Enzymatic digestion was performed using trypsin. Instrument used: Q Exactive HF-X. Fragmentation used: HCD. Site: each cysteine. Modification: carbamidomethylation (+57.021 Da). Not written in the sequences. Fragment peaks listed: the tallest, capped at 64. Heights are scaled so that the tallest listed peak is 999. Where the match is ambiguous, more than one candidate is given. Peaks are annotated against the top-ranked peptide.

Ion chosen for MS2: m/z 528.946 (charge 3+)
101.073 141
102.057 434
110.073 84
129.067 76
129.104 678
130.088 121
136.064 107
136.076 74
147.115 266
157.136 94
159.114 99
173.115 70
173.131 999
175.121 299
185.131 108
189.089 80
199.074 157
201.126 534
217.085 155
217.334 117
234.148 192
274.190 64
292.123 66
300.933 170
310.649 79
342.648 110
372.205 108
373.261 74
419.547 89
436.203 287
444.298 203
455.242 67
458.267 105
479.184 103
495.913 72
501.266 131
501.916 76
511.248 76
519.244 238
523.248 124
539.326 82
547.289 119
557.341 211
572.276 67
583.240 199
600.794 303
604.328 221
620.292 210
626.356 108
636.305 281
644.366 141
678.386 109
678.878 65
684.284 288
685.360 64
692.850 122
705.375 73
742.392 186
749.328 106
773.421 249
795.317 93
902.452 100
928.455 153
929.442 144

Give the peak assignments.
y1 at 147.115, y2 at 234.148, y6 at 685.360, y7 at 742.392, y9 at 928.455, y12^2 at 572.276, y13^2 at 600.794, y14^2 at 636.305, y15^2 at 692.850, b2 at 201.126, y1-H2O at 129.104, y1-NH3 at 130.088, a2 at 173.131, immonium Q at 101.073, immonium H at 110.073

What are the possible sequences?
1) TVIAGGGTDAGSQHVSK [very high]

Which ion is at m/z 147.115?
Ion: y1. m/z: 147.115. Corresponds to the last residue (K), charge 1+.

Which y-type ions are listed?
y1, y2, y6, y7, y9, y12, y13, y14 and y15.